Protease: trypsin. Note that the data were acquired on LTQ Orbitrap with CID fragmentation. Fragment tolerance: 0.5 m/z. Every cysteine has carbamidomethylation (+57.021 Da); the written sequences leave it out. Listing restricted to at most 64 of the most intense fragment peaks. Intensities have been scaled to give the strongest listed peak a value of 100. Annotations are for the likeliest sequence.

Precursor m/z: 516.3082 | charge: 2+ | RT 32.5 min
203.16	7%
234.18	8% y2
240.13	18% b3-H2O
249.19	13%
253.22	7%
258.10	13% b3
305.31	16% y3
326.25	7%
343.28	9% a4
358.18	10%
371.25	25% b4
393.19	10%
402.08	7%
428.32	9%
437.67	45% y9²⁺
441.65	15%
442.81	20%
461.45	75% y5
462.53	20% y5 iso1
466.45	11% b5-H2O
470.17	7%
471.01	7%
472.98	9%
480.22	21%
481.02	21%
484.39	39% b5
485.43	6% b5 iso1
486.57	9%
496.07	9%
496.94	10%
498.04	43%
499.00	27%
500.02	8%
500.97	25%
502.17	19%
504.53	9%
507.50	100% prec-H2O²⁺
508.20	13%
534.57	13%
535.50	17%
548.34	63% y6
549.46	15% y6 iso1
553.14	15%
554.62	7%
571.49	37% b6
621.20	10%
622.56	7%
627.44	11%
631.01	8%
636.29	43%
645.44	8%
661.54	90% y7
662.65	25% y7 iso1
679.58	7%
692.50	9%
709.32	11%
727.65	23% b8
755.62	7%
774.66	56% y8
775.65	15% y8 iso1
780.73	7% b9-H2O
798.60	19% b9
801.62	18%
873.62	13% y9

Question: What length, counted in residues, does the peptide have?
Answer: The peptide is 11 residues long.

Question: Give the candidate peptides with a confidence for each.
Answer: ASVILSGVASK
Probability correct: 99%

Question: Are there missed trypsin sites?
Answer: None present.